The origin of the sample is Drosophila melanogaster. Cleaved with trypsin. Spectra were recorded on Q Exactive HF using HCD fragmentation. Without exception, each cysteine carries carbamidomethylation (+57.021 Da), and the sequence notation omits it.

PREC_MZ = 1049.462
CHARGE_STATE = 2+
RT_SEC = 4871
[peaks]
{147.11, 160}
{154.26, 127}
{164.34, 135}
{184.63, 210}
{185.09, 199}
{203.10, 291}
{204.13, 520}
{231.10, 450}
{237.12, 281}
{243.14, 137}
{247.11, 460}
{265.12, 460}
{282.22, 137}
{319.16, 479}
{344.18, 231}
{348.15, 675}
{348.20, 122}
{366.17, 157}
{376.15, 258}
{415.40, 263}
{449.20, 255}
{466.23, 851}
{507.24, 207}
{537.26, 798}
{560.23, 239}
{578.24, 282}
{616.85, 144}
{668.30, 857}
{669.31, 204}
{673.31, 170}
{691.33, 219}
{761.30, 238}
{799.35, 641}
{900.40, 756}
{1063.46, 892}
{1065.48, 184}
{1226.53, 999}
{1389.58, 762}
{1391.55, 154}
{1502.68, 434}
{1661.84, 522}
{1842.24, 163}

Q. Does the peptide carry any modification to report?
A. None to report.

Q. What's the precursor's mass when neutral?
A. 2096.909 Da, calculated as (m/z − 1.00728) × 2.

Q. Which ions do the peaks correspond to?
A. 147.11 -> y1; 185.09 -> b2-18; 203.10 -> b2; 204.13 -> y2; 231.10 -> int TE; 237.12 -> int TY-28; 243.14 -> int EL; 247.11 -> int TY-18; 265.12 -> int TY; 319.16 -> y3; 344.18 -> int TEL; 348.15 -> b3-18; 366.17 -> b3; 449.20 -> b4-18; 466.23 -> y4; 507.24 -> int YTEL; 537.26 -> y5; 578.24 -> b5-18; 668.30 -> y6; 691.33 -> b6-18; 799.35 -> y7; 900.40 -> y8; 1063.46 -> y9; 1226.53 -> y10; 1389.58 -> y11; 1502.68 -> y12

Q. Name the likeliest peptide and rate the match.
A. TTYTELYYYTMMAFDGK (almost certain)

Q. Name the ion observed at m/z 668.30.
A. m/z 668.30 is identified as y6, representing the last 6 residues (MAFDGK), charge 1+.

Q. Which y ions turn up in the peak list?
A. y1, y2, y3, y4, y5, y6, y7, y8, y9, y10, y11 and y12.

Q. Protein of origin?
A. Larval serum protein 1 alpha chain (Lsp1alpha, P11995), residues 669 to 685 (shared; other genes: 1).

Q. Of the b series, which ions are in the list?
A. b2 and b3.